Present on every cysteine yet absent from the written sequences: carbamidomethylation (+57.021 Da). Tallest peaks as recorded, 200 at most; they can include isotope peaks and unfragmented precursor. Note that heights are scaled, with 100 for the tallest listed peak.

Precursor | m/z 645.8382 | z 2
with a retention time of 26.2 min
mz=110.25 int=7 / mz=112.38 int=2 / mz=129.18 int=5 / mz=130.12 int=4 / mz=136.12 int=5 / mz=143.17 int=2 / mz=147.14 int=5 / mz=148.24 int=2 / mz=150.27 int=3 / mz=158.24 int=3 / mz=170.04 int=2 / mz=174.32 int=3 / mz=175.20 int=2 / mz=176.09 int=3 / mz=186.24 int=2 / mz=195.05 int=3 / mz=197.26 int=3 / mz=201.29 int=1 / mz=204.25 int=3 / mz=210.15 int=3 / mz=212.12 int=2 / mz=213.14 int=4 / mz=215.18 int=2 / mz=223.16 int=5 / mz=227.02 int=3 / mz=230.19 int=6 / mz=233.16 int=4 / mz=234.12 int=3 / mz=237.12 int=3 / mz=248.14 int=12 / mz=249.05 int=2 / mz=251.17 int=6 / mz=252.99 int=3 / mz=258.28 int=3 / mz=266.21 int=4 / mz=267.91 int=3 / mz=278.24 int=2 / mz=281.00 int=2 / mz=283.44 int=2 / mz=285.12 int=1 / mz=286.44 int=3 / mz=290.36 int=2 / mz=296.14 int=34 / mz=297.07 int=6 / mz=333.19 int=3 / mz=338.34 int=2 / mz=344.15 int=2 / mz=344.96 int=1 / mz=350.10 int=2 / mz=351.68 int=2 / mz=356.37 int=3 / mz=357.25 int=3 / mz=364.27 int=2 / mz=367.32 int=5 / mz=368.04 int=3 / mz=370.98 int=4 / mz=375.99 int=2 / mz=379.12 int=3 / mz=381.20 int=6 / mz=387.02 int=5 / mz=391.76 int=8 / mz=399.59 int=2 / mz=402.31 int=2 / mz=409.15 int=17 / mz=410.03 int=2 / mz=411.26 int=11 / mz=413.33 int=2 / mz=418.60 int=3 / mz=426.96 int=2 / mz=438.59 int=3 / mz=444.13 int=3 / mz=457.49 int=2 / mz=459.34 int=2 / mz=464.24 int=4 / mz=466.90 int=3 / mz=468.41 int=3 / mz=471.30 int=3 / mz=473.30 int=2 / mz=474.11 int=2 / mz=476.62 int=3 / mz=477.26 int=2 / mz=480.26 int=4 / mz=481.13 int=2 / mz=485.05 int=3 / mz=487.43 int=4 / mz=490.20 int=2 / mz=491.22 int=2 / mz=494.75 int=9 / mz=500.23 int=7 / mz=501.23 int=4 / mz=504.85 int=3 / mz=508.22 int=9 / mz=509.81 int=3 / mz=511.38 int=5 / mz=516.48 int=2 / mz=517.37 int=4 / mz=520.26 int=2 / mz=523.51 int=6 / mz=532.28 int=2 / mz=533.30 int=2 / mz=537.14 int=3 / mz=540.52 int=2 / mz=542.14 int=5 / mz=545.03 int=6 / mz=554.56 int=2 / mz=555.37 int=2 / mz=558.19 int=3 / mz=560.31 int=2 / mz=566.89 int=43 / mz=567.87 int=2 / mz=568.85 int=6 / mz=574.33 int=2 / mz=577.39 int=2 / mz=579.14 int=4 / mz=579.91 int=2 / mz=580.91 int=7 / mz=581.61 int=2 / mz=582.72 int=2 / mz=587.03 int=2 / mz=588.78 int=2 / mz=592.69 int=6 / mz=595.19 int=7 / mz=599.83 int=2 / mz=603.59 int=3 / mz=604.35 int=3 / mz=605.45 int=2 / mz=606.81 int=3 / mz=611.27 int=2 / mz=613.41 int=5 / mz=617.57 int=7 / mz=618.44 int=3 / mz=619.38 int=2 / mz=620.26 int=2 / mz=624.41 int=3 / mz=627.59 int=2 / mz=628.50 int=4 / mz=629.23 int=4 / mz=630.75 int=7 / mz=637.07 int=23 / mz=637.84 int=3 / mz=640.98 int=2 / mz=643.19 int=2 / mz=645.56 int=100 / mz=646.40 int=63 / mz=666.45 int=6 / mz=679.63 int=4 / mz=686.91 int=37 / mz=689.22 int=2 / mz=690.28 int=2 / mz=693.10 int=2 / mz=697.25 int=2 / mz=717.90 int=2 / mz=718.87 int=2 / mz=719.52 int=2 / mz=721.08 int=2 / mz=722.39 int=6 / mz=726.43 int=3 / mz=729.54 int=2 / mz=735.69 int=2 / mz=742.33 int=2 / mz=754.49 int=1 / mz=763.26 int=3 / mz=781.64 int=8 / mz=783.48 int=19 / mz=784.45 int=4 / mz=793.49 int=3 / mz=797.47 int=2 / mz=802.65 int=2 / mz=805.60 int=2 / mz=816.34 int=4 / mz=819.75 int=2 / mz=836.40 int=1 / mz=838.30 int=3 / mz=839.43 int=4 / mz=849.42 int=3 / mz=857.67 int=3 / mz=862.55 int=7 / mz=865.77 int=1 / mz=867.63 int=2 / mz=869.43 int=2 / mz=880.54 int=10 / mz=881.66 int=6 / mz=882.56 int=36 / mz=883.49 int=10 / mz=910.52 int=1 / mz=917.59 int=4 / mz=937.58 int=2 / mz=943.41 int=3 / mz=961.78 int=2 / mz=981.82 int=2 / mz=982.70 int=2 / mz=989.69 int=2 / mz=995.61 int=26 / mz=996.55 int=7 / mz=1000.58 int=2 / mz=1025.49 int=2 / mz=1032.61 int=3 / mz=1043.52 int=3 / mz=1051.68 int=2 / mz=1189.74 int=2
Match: TGHLVSDAVYTK
How sure: 99%
Modified residues: none; Calculated monoisotopic mass: 1289.6616 Da; Matched intensity: 32%; Bond coverage: 8 of 11; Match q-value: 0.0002; Source protein: Tol-Pal system protein TolB (tolB, A0AAX3WHL1); Order not shown by the fragments: S6-V9
Peak annotations: y1 = 147.14, y2 = 248.14, y3 = 411.26, y7 = 783.48, y8 = 882.56, y9 = 995.61, y10^2 = 566.89, y11 = 1189.74, b3 = 296.14, b4 = 409.15, b5 = 508.22, b9 = 880.54, b10 = 1043.52, y1-H2O = 129.18, y2-H2O = 230.19, b3-H2O = 278.24, b9-H2O = 862.55, b10-H2O = 1025.49, a4 = 381.20, a5 = 480.26, precursor-H2O^2 = 637.07, Imm-H = 110.25, Imm-Y = 136.12, b4 iso1 = 410.03, y7 iso1 = 784.45, b9 iso1 = 881.66, y8 iso1 = 883.49, y9 iso1 = 996.55

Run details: organism=Methylorubrum extorquens PA1. Recorded for this sample: strain: PA1; material: bacterial cells. The proteins had been digested by trypsin. Instrument: Orbitrap Fusion, HCD. Fragment tolerance: 0.5 m/z.